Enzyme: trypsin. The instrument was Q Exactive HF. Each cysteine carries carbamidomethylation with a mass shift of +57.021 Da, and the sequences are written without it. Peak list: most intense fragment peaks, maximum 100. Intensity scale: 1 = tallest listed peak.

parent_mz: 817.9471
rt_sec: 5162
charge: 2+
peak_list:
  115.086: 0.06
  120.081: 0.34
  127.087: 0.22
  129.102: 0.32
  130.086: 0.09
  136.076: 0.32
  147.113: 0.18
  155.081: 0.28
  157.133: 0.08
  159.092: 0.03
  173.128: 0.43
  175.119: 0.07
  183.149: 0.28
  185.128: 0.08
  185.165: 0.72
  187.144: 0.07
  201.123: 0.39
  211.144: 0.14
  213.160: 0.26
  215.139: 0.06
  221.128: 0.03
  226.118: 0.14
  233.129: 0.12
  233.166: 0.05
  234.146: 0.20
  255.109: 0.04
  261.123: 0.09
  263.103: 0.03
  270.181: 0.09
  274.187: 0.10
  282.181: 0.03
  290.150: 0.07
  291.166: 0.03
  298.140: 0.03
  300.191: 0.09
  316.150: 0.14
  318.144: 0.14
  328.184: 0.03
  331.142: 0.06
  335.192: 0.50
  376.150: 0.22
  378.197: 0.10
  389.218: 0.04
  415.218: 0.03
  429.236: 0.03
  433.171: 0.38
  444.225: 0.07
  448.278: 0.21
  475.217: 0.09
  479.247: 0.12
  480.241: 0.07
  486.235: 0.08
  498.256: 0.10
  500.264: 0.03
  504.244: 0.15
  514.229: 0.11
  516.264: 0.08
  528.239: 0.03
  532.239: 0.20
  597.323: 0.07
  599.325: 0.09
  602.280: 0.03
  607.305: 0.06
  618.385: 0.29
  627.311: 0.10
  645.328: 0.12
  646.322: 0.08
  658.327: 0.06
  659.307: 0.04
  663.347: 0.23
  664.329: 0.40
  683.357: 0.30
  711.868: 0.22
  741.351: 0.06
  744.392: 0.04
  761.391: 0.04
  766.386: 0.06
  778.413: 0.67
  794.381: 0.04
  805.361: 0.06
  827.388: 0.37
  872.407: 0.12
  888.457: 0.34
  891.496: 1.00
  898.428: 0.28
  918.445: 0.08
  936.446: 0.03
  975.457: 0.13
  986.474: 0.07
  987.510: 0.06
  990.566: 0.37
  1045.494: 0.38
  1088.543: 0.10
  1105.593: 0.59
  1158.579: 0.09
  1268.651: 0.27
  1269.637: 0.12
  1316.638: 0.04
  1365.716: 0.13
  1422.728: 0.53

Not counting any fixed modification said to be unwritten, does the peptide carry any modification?
No, none.

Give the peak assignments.
147.113	y1
234.146	y2
335.192	y3
448.278	y4
618.385	y6
778.413	y7
891.496	y8
990.566	y9
1105.593	y10
1268.651	y11
1365.716	y12
683.357	y12^2+
1422.728	y13
711.868	y13^2+
213.160	b2
270.181	b3
645.328	b6
744.392	b7
129.102	y1-H2O
130.086	y1-NH3
627.311	b6-H2O
185.165	a2
127.087	int(GP-CO)
155.081	int(GP)
187.144	int(IT-CO)
215.139	int(IT)
233.129	int(PY-CO)
261.123	int(PY)
318.144	int(GPY)
328.184	int(DVL)
331.142	int(LCG)
376.150	int(PYD)
433.171	int(GPYD)
444.225	int(LCGL)
475.217	int(PYDV)
136.076	Y immonium

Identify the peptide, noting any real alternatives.
LVGPYDVLCGLITSK
Estimated confidence: 99%

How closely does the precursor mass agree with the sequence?
Computed m/z 817.9447, giving +2.9 ppm error.

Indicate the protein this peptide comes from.
PBZ-type domain-containing protein (A0A7M7LJQ6), residues 248 to 262; the same sequence is also encoded elsewhere (other genes: 1).

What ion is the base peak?
m/z 891.496 represents y8, namely the last 8 residues (LCGLITSK), charge 1+.

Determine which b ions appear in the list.
b2, b3, b6 and b7.